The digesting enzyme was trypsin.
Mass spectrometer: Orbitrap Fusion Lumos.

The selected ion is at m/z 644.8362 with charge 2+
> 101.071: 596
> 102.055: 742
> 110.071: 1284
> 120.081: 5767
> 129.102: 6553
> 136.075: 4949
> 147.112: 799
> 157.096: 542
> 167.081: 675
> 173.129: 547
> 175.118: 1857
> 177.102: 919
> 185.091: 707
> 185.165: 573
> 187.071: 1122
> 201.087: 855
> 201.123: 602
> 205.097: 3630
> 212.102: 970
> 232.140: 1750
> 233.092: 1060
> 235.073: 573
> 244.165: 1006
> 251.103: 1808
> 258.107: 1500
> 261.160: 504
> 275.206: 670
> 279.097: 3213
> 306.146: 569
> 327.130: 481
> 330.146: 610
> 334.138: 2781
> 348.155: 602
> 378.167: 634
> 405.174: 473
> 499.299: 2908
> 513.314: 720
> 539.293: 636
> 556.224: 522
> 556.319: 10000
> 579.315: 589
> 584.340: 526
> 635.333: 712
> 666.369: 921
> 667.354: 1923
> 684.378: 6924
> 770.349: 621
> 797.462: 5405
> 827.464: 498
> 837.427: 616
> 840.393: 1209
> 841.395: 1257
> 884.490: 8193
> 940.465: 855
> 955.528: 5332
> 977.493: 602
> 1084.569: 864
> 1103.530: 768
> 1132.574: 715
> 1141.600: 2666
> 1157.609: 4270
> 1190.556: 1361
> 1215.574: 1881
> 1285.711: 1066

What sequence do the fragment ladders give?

Converting the precursor at m/z 644.8362 (2+) to neutral mass gives 1287.658 Da.

y series, read from the C-terminus, starting from water plus a proton (19.018):
y1 175.118: +156.100 = R
y2 232.140: +57.022 = G
y 499.299: +267.159 = residues left unassigned
y 556.319: +57.020 = G
y 684.378: +128.059 = Q
y 797.462: +113.084 = L/I
y 884.490: +87.028 = S
y 955.528: +71.038 = A
y 1084.569: +129.041 = E
y 1141.600: +57.031 = G
Spacing between the final y ion and MH+: 147.07 = F

b series, read from the N-terminus, beginning at a proton (1.007):
b2 205.097: +204.090 = a gap consistent with F + G
b3 334.138: +129.041 = E
b4 405.174: +71.036 = A

Result: FGEASLQG[267.159 Da]GR, incomplete where a mass is shown. L is written for L/I.

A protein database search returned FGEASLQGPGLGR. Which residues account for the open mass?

267.159 = PGL (calculated 267.158)
Its calculated mass is 1287.657 Da, and the precursor gives 1287.658.

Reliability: 99%
Assignments:
y1: 175.118
y2: 232.140
y5: 499.299
y6: 556.319
y7: 684.378
y8: 797.462
y9: 884.490
y10: 955.528
y11: 1084.569
y12: 1141.600
b2: 205.097
b3: 334.138
b4: 405.174
y6-17: 539.293
y7-17: 667.354
a2: 177.102
a3: 306.146
int(SL-28): 173.129
int(GE): 187.071
int(EA): 201.087
int(SL): 201.123
int(GPG): 212.102
int(GEA): 258.107
immonium Q: 101.071
immonium E: 102.055
immonium F: 120.081